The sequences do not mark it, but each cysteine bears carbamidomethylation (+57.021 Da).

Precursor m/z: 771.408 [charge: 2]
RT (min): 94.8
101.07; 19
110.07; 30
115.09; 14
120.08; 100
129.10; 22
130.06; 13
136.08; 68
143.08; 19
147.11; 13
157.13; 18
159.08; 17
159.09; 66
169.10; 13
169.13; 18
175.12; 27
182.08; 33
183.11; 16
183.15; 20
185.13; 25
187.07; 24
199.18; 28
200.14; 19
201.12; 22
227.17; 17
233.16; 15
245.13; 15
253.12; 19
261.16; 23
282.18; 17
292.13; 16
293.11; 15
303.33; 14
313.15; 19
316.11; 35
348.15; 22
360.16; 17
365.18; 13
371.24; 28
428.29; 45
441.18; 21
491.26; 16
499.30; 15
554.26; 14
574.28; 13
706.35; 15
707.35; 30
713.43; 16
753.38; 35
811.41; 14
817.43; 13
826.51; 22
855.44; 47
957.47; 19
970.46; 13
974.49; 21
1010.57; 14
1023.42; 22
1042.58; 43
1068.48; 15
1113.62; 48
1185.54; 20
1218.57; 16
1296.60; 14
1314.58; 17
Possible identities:
#1 DAEIASEITIQPVR 0.99
Formula: C66H112N18O24
Residues whose order the peaks leave open: D1-A2, S6-E7, T9-I10, P12-V13
Labelled peaks: y10 at 1113.62; y9 at 1042.58; b3 at 316.11; y3 at 371.24; y1 at 175.12; b2 at 187.07; y7 at 826.51; imm Q at 101.07; a2 at 159.08; y6 at 713.43; y4 at 499.30

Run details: Digest: trypsin. Fragmentation type: HCD.